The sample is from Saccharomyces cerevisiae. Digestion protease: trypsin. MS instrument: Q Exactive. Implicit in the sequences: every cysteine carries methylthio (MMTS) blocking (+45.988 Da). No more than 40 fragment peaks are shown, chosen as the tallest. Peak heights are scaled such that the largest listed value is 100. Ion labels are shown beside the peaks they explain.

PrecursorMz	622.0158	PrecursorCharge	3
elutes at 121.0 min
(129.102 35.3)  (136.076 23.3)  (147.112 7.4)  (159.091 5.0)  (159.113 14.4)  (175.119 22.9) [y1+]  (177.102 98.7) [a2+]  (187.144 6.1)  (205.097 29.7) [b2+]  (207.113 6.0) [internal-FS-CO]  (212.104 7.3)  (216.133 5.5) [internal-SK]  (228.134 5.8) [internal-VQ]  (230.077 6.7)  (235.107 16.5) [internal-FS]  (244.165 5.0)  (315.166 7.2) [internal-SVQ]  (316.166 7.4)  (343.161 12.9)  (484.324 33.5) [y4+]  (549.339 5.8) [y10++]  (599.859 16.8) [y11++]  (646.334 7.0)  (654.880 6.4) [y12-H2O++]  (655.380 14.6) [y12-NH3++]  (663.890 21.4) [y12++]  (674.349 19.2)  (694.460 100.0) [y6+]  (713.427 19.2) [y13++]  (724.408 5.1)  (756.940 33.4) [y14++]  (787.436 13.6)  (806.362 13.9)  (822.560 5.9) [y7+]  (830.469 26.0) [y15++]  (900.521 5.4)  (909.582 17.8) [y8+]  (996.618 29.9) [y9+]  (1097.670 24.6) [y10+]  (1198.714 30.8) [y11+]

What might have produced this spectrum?
GFFSVQTTSSKPLPIVR (almost certain, 99%)

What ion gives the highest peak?
You are looking at y6+ at m/z 694.460, which corresponds to the last 6 residues (PLPIVR), charge 1+.

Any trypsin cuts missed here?
Missed sites: 0.